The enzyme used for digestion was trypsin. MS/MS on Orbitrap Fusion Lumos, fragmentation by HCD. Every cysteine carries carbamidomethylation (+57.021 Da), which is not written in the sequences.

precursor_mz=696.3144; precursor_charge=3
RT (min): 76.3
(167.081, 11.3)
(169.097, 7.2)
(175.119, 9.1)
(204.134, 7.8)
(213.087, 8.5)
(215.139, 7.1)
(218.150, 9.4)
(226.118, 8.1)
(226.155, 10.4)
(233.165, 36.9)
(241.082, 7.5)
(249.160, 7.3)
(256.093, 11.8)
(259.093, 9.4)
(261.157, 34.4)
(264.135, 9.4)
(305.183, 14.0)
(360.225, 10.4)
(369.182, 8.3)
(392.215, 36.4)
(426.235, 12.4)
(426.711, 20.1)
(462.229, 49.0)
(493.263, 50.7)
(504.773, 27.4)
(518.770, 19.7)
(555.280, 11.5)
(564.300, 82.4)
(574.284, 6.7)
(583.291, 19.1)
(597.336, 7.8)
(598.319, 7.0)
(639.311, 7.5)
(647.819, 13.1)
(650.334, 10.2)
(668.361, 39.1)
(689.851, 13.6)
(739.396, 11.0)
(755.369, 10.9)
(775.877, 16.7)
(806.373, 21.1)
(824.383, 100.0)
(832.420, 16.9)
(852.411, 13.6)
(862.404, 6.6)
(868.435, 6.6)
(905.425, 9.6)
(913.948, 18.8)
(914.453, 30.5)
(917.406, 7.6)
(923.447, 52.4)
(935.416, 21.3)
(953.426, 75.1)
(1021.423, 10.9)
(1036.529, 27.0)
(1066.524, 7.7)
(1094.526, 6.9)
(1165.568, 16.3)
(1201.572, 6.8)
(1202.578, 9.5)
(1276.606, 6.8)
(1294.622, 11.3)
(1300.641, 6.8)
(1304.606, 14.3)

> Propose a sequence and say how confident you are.
APKEELAS[Phospho]DLEEMATSSAK
Probability correct: 99%

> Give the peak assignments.
218.150 = y2+ | 305.183 = y3+ | 392.215 = y4+ | 493.263 = y5+ | 564.300 = y6+ | 824.383 = y8+ | 953.426 = y9+ | 169.097 = b2+ | 426.235 = b4+ | 555.280 = b5+ | 668.361 = b6+ | 739.396 = b7+ | 1021.423 = b9+ | 806.373 = y8-H2O+ | 935.416 = y9-H2O+ | 923.447 = b9-H3PO4+ | 462.229 = b9-H3PO4++ | 1036.529 = b10-H3PO4+ | 518.770 = b10-H3PO4++ | 1165.568 = b11-H3PO4+ | 583.291 = b11-H3PO4++ | 1294.622 = b12-H3PO4+ | 647.819 = b12-H3PO4++ | 226.155 = PK internal | 241.082 = EE-H2O internal | 259.093 = EE internal

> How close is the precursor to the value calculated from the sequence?
Theoretical m/z 696.3132; mass error +1.7 ppm.